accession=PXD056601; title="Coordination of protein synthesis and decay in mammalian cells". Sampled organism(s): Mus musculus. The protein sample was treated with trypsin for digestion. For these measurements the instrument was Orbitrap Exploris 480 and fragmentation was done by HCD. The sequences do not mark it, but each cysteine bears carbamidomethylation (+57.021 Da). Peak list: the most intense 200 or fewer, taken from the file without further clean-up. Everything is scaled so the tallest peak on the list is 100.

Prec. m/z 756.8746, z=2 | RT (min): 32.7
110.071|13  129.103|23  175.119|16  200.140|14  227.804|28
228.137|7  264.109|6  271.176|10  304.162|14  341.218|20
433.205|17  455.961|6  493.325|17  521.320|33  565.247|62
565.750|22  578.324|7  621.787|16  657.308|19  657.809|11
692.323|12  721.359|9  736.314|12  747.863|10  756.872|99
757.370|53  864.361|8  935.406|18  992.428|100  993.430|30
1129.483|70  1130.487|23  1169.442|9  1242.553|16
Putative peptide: AKALHGAQTSDEER
Conf.: 0.99
Formula: C61H101N21O24
Calculated mass: 1511.7328 Da
Explained intensity: 84%
Cleavages seen: 11 of 13
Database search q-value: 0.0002
From protein: SRA stem-loop-interacting RNA-binding protein, mitochondrial (Slirp, Q9D8T7)
Protein's organism: Mus musculus
Residues whose order the peaks leave open: T9-D11
Annotation: y1 +R = 175.12, y2 +E = 304.16, y3 +E = 433.21, y6 +TSD = 736.31, y7 +Q = 864.36, y8 +A = 935.41, y9 +G = 992.43, y10 +H = 1129.48, y10^2+ = 565.25, y11^2+ +L = 621.79, y12^2+ +A = 657.31, y13^2+ +K = 721.36, b2 +AK = 200.14, b3 +A = 271.18, b5 +LH = 521.32, a5 = 493.33, prec-18^2+ = 747.86, prec^2+ = 756.87, immonium H = 110.07, y10^2+ iso1 = 565.75, y12^2+ iso1 = 657.81, prec^2+ iso1 = 757.37, y9 iso1 = 993.43, y10 iso1 = 1130.49